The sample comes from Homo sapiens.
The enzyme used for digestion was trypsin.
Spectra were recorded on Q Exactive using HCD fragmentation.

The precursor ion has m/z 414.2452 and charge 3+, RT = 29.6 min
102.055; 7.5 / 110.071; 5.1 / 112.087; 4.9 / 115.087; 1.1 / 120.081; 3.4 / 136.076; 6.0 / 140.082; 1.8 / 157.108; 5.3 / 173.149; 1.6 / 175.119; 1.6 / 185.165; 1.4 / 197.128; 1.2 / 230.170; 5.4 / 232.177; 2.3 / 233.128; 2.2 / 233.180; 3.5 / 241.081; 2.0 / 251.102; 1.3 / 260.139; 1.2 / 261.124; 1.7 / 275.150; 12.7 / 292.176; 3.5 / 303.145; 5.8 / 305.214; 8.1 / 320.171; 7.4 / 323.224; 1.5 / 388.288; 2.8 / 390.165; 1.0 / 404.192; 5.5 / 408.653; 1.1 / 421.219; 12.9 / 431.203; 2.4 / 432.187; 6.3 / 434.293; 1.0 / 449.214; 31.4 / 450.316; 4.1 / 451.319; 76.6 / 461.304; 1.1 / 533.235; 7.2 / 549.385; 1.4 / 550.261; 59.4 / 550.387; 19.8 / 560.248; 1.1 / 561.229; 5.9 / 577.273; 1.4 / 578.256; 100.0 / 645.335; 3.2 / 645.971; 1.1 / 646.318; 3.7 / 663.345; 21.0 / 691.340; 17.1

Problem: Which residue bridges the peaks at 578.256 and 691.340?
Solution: The step is 113.084; leucine or isoleucine (L/I) has residue mass 113.084 and matches it.

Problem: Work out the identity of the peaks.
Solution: [(102.055, "imm(E)"), (112.087, "imm(R-NH3)"), (136.076, "imm(Y)"), (292.176, "a2"), (303.145, "b2-NH3"), (305.214, "intact tag"), (320.171, "b2"), (421.219, "a3"), (431.203, "b3-H2O"), (432.187, "b3-NH3"), (434.293, "y1-NH3"), (449.214, "b3"), (451.319, "y1"), (550.261, "a4"), (550.387, "y2"), (560.248, "b4-H2O"), (561.229, "b4-NH3"), (578.256, "b4"), (663.345, "a5"), (691.340, "b5")]

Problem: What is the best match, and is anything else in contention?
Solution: RYEEIVK(tmtpro)
Match confidence: almost certain